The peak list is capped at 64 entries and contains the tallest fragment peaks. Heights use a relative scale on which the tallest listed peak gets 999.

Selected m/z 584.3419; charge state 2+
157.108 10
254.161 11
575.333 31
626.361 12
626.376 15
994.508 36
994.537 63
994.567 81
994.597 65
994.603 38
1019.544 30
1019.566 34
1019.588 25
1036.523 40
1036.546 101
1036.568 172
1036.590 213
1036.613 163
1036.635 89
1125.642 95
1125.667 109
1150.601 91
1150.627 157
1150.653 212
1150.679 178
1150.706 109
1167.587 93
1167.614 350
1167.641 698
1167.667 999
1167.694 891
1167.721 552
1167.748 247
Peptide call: RPGGRERARL (uncertain, 60%)
Annotation: 254.161 b2; 1036.590 b9; 626.376 y5-H2O; 994.567 y9-NH3; 1019.566 b9-NH3; 575.333 p-H2O 2+

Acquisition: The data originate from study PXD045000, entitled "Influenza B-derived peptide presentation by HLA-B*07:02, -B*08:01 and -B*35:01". Source organism: Homo sapiens. Sample details: strain: C1R.B*07:02; material: B-lymphoblastoid cells; genotype: transfected with HLA-B*07:02; treatment: uninfected; extract: HLA class I peptides immunopurified with W6/32 antibody; fraction: pool 8. Note that the peptides were measured with no protease digestion. Measured on Q Exactive.